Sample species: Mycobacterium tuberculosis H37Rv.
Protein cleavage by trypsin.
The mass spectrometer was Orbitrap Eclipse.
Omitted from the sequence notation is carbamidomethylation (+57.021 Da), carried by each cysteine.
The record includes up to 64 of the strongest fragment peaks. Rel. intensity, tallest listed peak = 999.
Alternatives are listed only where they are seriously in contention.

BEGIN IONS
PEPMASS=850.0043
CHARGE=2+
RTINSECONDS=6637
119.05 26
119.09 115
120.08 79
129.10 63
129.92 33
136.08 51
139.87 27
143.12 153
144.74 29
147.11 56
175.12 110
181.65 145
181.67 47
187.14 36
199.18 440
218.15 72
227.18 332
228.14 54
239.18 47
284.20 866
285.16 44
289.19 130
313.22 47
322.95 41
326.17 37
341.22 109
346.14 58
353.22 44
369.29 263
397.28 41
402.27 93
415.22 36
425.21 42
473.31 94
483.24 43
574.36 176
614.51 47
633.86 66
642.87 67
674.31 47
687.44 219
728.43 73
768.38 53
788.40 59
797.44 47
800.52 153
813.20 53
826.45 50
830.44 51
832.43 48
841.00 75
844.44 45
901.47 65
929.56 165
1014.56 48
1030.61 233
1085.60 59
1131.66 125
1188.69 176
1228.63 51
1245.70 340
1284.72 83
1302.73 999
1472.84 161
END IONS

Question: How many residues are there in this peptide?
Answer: Residue count: 18.

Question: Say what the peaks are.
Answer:
- 147.11: y1 +K
- 218.15: y2 +A
- 289.19: y3 +A
- 402.27: y4 +L
- 473.31: y5 +A
- 574.36: y6 +T
- 687.44: y7 +L
- 800.52: y8 +I
- 929.56: y9 +E
- 1030.61: y10 +T
- 1131.66: y11 +T
- 1188.69: y12 +G
- 1245.70: y13 +G
- 1302.73: y14 +G
- 1472.84: y16 +GI
- 227.18: b2 +IL
- 284.20: b3 +G
- 397.28: b4 +I
- 129.10: y1-18
- 1284.72: y14-18
- 642.87: y14-18(2+)
- 199.18: a2
- 369.29: a4
- 841.00: parent-18(2+)
- 228.14: internal GIG
- 285.16: internal GIGG
- 341.22: internal LGIG

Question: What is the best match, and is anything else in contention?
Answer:
1) ILGIGGGTTEILTALAAK 99%

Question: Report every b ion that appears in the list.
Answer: b2, b3 and b4.

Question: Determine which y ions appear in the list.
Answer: y1, y2, y3, y4, y5, y6, y7, y8, y9, y10, y11, y12, y13, y14 and y16.

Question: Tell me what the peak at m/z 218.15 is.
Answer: The identity of the m/z 218.15 peak is y2: the last 2 residues (AK), charge 1+.

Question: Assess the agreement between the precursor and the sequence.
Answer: The calculated value is m/z 850.0036, and the resulting error is +0.8 ppm.